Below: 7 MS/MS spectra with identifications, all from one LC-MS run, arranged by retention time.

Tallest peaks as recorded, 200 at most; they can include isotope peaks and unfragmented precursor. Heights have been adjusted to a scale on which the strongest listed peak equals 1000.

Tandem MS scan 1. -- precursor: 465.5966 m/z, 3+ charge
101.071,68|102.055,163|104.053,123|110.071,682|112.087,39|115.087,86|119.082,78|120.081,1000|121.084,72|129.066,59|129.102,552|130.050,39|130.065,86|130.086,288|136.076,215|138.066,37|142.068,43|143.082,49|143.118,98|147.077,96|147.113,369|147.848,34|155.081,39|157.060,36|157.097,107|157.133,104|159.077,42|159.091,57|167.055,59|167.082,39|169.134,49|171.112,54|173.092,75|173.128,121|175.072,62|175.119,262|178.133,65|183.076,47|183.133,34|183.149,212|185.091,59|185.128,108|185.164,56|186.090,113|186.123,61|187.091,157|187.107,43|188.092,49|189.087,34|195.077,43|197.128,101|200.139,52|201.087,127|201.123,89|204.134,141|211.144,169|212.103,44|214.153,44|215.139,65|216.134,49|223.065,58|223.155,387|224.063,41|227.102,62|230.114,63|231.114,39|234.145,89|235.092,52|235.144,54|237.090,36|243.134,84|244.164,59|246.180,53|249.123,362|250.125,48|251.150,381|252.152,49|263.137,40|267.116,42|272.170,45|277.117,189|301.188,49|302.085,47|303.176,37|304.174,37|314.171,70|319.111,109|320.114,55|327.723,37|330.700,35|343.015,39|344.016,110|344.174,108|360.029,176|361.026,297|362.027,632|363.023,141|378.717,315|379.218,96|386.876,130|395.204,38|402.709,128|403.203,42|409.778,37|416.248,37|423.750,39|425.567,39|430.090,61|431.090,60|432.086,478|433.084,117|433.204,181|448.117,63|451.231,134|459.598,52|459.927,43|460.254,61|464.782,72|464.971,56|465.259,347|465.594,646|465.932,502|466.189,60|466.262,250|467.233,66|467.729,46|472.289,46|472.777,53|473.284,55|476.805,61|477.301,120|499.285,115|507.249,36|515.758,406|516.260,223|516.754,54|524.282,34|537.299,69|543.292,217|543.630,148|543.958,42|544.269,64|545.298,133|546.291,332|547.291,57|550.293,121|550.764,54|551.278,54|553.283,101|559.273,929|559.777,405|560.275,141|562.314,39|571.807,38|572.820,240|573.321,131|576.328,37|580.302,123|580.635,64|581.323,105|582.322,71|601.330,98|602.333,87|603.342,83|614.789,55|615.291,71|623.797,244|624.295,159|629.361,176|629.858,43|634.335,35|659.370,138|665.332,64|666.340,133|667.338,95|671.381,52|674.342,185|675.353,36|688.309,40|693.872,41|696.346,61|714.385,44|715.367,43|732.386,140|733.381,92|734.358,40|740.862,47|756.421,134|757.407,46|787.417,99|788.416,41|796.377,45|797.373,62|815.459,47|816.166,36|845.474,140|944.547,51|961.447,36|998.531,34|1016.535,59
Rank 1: HLAEVLERVNSK
Confidence in the match: 0.99
Ions assigned:
147.11: y1
234.15: y2
845.47: y7
944.55: y8
472.78: y8^2+
537.30: y9^2+
572.82: y10^2+
629.36: y11^2+
251.15: b2
451.23: b4
550.29: b5
581.32: b10^2+
129.10: y1-18
130.09: y1-17
216.13: y2-18
714.39: y6-18
715.37: y6-17
304.17: b3-18
223.16: a2
459.60: precursor-18^3+
465.59: precursor^3+
102.06: immonium E
110.07: immonium H
112.09: immonium R-17
252.15: b2 isotope
465.93: precursor^3+ isotope
466.26: precursor^3+ 2nd isotope
573.32: y10^2+ isotope
629.86: y11^2+ isotope

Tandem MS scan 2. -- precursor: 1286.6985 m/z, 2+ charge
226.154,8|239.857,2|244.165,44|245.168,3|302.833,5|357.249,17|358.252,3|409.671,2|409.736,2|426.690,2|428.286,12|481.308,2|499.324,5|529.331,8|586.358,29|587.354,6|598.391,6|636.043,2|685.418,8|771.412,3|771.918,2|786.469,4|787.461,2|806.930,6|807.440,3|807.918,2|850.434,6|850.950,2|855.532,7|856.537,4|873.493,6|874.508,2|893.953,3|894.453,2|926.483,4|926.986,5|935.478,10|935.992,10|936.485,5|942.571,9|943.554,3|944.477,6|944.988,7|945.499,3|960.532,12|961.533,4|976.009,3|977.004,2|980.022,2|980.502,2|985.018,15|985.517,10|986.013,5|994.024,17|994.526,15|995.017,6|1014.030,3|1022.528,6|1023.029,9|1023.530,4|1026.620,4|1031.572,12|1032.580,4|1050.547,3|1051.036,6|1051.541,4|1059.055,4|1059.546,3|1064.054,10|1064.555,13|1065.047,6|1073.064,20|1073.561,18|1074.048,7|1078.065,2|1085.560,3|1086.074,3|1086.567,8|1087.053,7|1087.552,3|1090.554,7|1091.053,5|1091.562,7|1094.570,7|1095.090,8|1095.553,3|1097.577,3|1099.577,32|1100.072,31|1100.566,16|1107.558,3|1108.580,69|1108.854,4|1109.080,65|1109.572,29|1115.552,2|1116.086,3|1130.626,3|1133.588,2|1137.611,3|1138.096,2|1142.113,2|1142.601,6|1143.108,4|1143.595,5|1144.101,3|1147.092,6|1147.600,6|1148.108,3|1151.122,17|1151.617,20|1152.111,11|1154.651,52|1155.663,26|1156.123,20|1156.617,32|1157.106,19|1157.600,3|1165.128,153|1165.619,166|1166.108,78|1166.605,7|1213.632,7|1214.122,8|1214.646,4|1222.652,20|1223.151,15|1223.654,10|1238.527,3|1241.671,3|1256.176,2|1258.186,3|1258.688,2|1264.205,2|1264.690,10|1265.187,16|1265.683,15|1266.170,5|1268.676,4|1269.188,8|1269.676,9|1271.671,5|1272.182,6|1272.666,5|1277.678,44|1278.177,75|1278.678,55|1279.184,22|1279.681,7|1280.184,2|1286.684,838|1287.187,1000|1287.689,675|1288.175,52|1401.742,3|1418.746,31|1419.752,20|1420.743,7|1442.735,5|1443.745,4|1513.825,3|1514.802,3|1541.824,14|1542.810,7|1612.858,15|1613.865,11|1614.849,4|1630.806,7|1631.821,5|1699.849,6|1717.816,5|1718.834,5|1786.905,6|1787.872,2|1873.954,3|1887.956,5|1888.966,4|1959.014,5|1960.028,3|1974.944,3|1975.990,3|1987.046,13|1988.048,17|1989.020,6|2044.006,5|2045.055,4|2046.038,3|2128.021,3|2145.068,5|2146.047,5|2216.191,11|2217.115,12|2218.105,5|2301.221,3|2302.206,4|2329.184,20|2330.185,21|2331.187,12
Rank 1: KGLTVVTRSPDSSNVASSTVGTALPK
Confidence in the match: 0.99
Ions assigned:
244.17: y2
357.25: y3
428.29: y4
529.33: y5
586.36: y6
685.42: y7
786.47: y8
873.49: y9
960.53: y10
1031.57: y11
1130.63: y12
1418.75: y15
1630.81: y17
1873.95: y19
1087.05: y22^2+
1137.61: y23^2+
1222.65: y25^2+
499.32: b5
598.39: b6
855.53: b8
942.57: b9
1154.65: b11
1241.67: b12
1442.74: b14
1541.82: b15
771.41: b15^2+
1612.86: b16
806.93: b16^2+
1786.91: b18
893.95: b18^2+
1887.96: b19
944.48: b19^2+
1987.05: b20
994.02: b20^2+
1022.53: b21^2+
2145.07: b22
1073.06: b22^2+
2216.19: b23
1108.58: b23^2+
2329.18: b24
1165.13: b24^2+
1213.63: b25^2+
226.15: y2-18
1401.74: y15-17
1699.85: y18-18
850.43: y18-18^2+
1078.07: y22-18^2+
481.31: b5-18
935.48: b19-18^2+
935.99: b19-17^2+
985.02: b20-18^2+
1014.03: b21-17^2+
1064.05: b22-18^2+
1099.58: b23-18^2+
1156.12: b24-18^2+
1156.62: b24-17^2+
1513.83: a15
2301.22: a24
1277.68: precursor-18^2+
245.17: y2 isotope
358.25: y3 isotope
771.92: b15^2+ isotope
856.54: b8 isotope
894.45: b18^2+ isotope
961.53: y10 isotope
985.52: b20-18^2+ isotope
986.01: b20-18^2+ 2nd isotope
994.53: b20^2+ isotope
1023.03: b21^2+ isotope
1023.53: b21^2+ 2nd isotope
1032.58: y11 isotope
1064.56: b22-18^2+ isotope
1073.56: b22^2+ isotope
1087.55: y22^2+ isotope
1100.07: b23-18^2+ isotope
1100.57: b23-18^2+ 2nd isotope
1109.08: b23^2+ isotope
1109.57: b23^2+ 2nd isotope
1155.66: b11 isotope
1223.15: y25^2+ isotope
1223.65: y25^2+ 2nd isotope
1278.18: precursor-18^2+ isotope
1278.68: precursor-18^2+ 2nd isotope
1279.18: precursor-18^2+ 3rd isotope
1419.75: y15 isotope
1420.74: y15 2nd isotope
1443.75: b14 isotope
1613.87: b16 isotope
1631.82: y17 isotope
1888.97: b19 isotope
1988.05: b20 isotope
2302.21: a24 isotope
2330.19: b24 isotope
2331.19: b24 2nd isotope

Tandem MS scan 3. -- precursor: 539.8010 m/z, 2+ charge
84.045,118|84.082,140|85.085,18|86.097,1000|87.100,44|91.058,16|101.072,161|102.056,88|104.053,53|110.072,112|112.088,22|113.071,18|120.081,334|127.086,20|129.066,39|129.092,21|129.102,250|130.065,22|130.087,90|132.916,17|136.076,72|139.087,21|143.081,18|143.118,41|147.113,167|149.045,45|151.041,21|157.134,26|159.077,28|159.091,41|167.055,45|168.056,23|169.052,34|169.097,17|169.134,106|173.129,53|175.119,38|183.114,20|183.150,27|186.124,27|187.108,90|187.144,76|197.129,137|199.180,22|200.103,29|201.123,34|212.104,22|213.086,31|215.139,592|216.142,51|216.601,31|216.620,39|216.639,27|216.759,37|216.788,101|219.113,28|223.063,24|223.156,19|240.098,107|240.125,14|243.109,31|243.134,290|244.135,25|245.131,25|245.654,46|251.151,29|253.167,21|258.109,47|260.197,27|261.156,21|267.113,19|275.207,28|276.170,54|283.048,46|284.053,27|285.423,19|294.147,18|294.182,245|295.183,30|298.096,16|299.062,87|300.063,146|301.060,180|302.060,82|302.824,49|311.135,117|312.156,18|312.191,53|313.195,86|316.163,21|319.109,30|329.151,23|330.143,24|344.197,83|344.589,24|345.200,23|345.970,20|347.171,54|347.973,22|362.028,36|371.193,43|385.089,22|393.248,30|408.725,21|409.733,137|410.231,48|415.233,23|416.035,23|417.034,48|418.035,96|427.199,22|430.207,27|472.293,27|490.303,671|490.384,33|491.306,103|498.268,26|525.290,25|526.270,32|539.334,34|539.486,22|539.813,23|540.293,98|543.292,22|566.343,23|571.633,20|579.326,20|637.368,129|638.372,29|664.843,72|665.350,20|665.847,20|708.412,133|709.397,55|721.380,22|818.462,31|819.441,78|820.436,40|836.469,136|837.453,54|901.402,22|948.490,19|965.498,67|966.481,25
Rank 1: IEQAFPVFK
Confidence in the match: 0.99
Ions assigned:
147.11: y1
294.18: y2
393.25: y3
490.30: y4
245.65: y4^2+
637.37: y5
708.41: y6
836.47: y7
965.50: y8
243.13: b2
371.19: b3
129.10: y1-18
130.09: y1-17
276.17: y2-18
472.29: y4-18
819.44: y7-17
948.49: y8-17
215.14: a2
169.13: internal PV-28
197.13: internal PV
200.10: internal QA
219.11: internal AF
240.10: internal EQ-18
245.13: internal FP
258.11: internal EQ
316.16: internal AFP
344.20: internal FPV
347.17: internal QAF
415.23: internal AFPV
84.05: immonium E-18
84.08: immonium K-17
86.10: immonium L/I
101.07: immonium Q
102.06: immonium E
120.08: immonium F
85.09: immonium K-17 isotope
87.10: immonium L/I isotope
216.14: a2 isotope
244.14: b2 isotope
295.18: y2 isotope
345.20: internal FPV isotope
491.31: y4 isotope
638.37: y5 isotope

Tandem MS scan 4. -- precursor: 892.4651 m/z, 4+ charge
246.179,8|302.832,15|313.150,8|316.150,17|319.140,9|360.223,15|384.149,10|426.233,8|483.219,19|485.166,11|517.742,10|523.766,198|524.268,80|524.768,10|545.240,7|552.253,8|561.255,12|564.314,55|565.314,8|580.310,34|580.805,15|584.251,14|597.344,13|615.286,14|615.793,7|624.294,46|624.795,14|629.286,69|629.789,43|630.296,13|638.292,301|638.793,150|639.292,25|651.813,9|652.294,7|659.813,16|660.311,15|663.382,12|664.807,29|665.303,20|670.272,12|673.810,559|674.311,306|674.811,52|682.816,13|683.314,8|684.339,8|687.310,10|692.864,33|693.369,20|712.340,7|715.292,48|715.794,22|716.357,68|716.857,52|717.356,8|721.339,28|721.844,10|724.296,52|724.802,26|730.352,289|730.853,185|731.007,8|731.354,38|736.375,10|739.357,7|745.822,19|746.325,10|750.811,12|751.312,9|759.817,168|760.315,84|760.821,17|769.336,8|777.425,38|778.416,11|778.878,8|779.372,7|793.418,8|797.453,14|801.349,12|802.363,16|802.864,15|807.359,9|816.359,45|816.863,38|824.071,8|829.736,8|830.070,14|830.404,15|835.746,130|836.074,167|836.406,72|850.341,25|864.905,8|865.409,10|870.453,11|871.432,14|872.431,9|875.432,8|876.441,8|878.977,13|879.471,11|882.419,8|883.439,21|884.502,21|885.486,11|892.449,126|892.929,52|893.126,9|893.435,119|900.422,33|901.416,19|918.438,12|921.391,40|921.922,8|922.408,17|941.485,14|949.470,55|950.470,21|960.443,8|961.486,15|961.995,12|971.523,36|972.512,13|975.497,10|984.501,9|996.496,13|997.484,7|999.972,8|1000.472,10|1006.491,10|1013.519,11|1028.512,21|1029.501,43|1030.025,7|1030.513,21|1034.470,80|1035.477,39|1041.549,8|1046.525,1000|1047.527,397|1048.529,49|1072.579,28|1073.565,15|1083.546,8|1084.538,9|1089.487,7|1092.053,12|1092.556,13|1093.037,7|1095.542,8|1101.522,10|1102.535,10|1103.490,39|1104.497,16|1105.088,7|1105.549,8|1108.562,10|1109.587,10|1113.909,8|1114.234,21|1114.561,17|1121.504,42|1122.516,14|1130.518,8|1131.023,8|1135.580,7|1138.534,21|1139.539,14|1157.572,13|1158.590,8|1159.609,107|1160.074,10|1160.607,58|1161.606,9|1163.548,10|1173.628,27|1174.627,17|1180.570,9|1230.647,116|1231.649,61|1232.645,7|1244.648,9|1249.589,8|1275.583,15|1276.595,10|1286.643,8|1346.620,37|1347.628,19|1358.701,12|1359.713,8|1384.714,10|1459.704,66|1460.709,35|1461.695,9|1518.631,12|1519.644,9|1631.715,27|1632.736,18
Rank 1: VKPEEENAVLKFPEQAGTLQNATTSSSLTAHLR
Confidence in the match: 0.90
Ions assigned:
597.34: y5
797.45: y7
884.50: y8
971.52: y9
1072.58: y10
1173.63: y11
1244.65: y12
1358.70: y13
1092.05: y21^2+
1113.91: y31^3+
712.34: b6
996.50: b9
1109.59: b10
692.86: b12^2+
580.31: b15^3+
984.50: b18^2+
1105.09: b20^2+
870.45: y17-18^2+
1083.55: y21-17^2+
975.50: b18-18^2+
693.37: b12^2+ isotope
1092.56: y21^2+ isotope
1114.23: y31^3+ isotope
1114.56: y31^3+ 2nd isotope
1174.63: y11 isotope
1359.71: y13 isotope

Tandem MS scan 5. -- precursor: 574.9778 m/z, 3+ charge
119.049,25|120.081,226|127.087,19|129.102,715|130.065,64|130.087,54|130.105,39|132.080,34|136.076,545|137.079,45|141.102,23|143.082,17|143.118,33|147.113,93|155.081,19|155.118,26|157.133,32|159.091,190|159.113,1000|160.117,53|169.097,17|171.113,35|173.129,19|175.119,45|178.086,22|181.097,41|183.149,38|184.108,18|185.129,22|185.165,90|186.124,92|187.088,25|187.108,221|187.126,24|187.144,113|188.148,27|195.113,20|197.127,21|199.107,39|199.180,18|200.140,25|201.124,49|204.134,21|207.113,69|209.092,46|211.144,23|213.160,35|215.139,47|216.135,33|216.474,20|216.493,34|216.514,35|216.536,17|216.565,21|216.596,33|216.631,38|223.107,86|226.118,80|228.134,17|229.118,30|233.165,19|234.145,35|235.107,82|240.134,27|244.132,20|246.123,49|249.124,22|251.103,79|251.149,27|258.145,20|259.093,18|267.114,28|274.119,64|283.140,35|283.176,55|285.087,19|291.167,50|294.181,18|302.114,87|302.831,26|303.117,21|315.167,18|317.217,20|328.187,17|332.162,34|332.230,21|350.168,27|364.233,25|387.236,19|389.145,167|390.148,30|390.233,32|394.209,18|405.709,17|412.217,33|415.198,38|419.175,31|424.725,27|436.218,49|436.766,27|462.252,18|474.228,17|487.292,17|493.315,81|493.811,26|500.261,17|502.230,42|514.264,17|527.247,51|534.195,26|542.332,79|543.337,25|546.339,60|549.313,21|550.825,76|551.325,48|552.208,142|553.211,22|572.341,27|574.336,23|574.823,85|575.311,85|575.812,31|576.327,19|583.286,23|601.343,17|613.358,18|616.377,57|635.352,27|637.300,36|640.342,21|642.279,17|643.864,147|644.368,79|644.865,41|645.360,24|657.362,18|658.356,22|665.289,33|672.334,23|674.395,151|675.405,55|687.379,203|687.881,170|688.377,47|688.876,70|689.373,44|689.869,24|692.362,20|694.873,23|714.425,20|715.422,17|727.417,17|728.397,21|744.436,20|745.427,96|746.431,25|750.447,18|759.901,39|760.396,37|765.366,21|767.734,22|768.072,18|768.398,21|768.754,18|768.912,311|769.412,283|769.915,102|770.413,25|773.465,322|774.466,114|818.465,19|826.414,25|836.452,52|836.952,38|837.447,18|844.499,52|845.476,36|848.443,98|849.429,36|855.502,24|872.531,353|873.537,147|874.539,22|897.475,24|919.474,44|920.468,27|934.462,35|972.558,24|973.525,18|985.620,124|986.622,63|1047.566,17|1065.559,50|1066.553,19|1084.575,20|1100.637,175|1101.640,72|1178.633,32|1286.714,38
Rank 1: SVYSWDIVVQRVGSK
Confidence in the match: 0.99
Ions assigned:
147.11: y1
234.15: y2
291.17: y3
390.23: y4
546.34: y5
674.40: y6
773.47: y7
387.24: y7^2+
872.53: y8
436.77: y8^2+
985.62: y9
493.32: y9^2+
1100.64: y10
550.83: y10^2+
1286.71: y11
643.86: y11^2+
687.38: y12^2+
768.91: y13^2+
187.11: b2
350.17: b3
129.10: y1-18
130.09: y1-17
216.14: y2-18
657.36: y6-17
855.50: y8-17
635.35: y11-17^2+
759.90: y13-18^2+
169.10: b2-18
332.16: b3-18
159.11: a2
185.17: internal IV-28
200.14: internal VQ-28
201.12: internal DI-28
213.16: internal IV
223.11: internal YS-28
228.13: internal VQ
229.12: internal DI
246.12: internal SW-28
251.10: internal YS
274.12: internal SW
302.11: internal WD
328.19: internal DIV
389.15: internal SWD
415.20: internal WDI
502.23: internal SWDI
514.26: internal WDIV
552.21: internal YSWD
136.08: immonium Y
159.09: immonium W
130.11: y1-18 isotope
137.08: immonium Y isotope
160.12: a2 isotope
303.12: internal WD isotope
390.15: internal SWD isotope
551.33: y10^2+ isotope
553.21: internal YSWD isotope
644.37: y11^2+ isotope
644.87: y11^2+ 2nd isotope
675.41: y6 isotope
687.88: y12^2+ isotope
688.38: y12^2+ 2nd isotope
688.88: y12^2+ 3rd isotope
769.41: y13^2+ isotope
769.92: y13^2+ 2nd isotope
770.41: y13^2+ 3rd isotope
774.47: y7 isotope
873.54: y8 isotope
874.54: y8 2nd isotope
986.62: y9 isotope
1101.64: y10 isotope

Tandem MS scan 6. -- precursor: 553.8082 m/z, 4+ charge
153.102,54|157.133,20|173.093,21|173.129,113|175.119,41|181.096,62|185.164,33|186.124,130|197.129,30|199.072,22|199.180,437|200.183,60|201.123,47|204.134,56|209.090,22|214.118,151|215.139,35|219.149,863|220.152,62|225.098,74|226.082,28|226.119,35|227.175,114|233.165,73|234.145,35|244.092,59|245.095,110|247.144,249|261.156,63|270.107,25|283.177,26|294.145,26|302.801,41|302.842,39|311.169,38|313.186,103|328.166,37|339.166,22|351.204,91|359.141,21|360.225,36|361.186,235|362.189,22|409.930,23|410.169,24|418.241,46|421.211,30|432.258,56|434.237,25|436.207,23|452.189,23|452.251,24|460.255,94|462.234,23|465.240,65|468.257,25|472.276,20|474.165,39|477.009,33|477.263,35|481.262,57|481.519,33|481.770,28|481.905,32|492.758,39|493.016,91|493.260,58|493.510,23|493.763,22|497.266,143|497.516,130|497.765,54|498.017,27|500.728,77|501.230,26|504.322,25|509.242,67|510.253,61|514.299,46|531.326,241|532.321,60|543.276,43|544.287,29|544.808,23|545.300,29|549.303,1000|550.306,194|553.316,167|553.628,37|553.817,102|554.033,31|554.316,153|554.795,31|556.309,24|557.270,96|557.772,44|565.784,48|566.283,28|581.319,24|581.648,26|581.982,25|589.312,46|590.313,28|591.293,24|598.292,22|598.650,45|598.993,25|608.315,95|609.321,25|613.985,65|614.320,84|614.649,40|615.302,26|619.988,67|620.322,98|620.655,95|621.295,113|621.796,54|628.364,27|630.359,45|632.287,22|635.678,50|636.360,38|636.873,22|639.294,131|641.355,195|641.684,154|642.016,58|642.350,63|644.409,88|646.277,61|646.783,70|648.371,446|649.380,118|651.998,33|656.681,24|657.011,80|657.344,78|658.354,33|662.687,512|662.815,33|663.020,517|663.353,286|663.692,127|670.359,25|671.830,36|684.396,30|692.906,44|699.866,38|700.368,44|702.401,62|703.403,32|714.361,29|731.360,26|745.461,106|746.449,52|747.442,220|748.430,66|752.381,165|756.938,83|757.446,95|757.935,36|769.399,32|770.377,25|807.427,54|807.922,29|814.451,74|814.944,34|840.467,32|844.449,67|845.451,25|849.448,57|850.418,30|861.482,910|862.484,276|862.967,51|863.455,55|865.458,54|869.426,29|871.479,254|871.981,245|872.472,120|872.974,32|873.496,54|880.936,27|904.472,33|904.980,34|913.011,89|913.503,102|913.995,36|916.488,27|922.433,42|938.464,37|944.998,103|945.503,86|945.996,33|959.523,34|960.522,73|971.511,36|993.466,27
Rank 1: LLPM[Oxidation]NDQIRELQTIIRDK
Confidence in the match: 0.99
Ions assigned:
418.24: y3
531.33: y4
644.41: y5
745.46: y6
692.91: y11^2+
756.94: y12^2+
814.45: y13^2+
871.48: y14^2+
581.32: y14^3+
945.00: y15^2+
662.69: y16^3+
497.27: y16^4+
700.37: y17^3+
227.18: b2
549.30: b9^2+
670.36: b11^2+
514.30: y4-17
684.40: y11-17^2+
748.43: y12-17^2+
862.97: y14-17^2+
199.18: a2
359.14: internal PM[Oxidation]N
474.17: internal PM[Oxidation]ND
200.18: a2 isotope
497.52: y16^4+ isotope
497.77: y16^4+ 2nd isotope
498.02: y16^4+ 3rd isotope
581.65: y14^3+ isotope
581.98: y14^3+ 2nd isotope
663.02: y16^3+ isotope
663.35: y16^3+ 2nd isotope
663.69: y16^3+ 3rd isotope
757.45: y12^2+ isotope
871.98: y14^2+ isotope
945.50: y15^2+ isotope
Probable co-eluting peptide: FVNVVPTFGK [z=2] - y2 204.13, b2 247.14, y3 351.20, b3 361.19, y4 452.25, b4 460.26, y6 648.37, y7 747.44, y8 861.48

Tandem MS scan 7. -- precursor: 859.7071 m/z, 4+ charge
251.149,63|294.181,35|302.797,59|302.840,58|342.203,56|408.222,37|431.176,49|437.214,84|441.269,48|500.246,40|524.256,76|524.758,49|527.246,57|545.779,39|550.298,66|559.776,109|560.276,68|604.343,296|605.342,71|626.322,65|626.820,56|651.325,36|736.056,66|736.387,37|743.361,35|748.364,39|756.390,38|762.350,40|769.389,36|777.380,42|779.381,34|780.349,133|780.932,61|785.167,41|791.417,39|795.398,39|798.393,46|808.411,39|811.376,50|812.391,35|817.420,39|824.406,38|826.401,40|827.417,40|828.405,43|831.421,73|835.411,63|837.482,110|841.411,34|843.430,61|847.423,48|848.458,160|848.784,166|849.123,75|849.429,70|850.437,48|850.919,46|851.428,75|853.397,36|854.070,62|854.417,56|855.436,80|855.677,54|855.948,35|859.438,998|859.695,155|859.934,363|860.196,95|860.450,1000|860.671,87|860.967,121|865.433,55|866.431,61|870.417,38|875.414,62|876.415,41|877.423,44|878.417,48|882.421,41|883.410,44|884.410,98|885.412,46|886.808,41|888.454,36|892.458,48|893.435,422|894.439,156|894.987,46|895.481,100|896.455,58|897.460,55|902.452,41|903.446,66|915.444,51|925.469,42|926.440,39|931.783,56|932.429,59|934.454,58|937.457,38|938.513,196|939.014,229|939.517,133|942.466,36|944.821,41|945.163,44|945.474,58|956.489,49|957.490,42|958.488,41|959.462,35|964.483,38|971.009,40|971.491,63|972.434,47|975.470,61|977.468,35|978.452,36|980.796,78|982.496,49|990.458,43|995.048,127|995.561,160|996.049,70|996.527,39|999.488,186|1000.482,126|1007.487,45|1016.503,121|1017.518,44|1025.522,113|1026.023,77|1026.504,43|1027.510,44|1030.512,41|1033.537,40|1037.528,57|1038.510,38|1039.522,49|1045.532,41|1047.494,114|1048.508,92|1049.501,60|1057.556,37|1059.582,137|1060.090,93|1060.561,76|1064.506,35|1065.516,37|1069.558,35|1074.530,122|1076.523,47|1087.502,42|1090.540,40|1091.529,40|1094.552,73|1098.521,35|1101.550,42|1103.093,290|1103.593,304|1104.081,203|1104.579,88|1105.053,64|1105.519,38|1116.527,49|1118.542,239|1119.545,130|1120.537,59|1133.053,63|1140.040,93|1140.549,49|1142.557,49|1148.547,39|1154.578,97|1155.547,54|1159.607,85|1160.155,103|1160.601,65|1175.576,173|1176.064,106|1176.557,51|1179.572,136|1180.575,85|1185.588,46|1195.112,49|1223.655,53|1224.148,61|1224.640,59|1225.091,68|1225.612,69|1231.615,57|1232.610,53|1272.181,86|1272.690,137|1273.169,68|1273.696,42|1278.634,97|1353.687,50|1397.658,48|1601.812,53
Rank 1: AVEHLDDLPGALSELSDLHAHKLRVDPVNFK
Confidence in the match: 0.99
Ions assigned:
294.18: y2
408.22: y3
604.34: y5
780.93: y13^2+
837.48: y14^2+
894.99: y15^2+
938.51: y16^2+
995.05: y17^2+
1059.58: y18^2+
1103.09: y19^2+
1159.61: y20^2+
1223.66: y22^2+
1272.18: y23^2+
848.46: y23^3+
437.21: b4
550.30: b5
780.35: b7
893.44: b8
1047.49: b10
524.26: b10^2+
1118.54: b11
559.78: b11^2+
1231.62: b12
824.41: b16^2+
944.82: b26^3+
1094.55: y19-17^2+
762.35: b7-18
875.41: b8-18
865.43: a8
855.44: precursor-17^4+
524.76: b10^2+ isotope
560.28: b11^2+ isotope
605.34: y5 isotope
866.43: a8 isotope
876.42: b8-18 isotope
877.42: b8-18 2nd isotope
894.44: b8 isotope
939.01: y16^2+ isotope
939.52: y16^2+ 2nd isotope
945.16: b26^3+ isotope
1060.09: y18^2+ isotope
1103.59: y19^2+ isotope
1119.55: b11 isotope
1224.15: y22^2+ isotope
1224.64: y22^2+ 2nd isotope
1232.61: b12 isotope
1272.69: y23^2+ isotope

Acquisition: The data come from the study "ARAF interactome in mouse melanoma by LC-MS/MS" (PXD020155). Source species: Mus musculus. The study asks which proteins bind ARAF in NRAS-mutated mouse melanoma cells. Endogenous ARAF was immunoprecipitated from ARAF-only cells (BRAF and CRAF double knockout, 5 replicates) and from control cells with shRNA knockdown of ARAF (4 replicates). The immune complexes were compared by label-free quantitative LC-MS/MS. Experimental condition: strain: NRAS-mutated mouse melanoma cells; material: cultured melanoma cells; medium: HAM F-12 with 10% fetal bovine serum; extract: anti-ARAF immunoprecipitation, on-bead tryptic digest. Digested with trypsin. These are HCD spectra acquired on Q Exactive HF-X.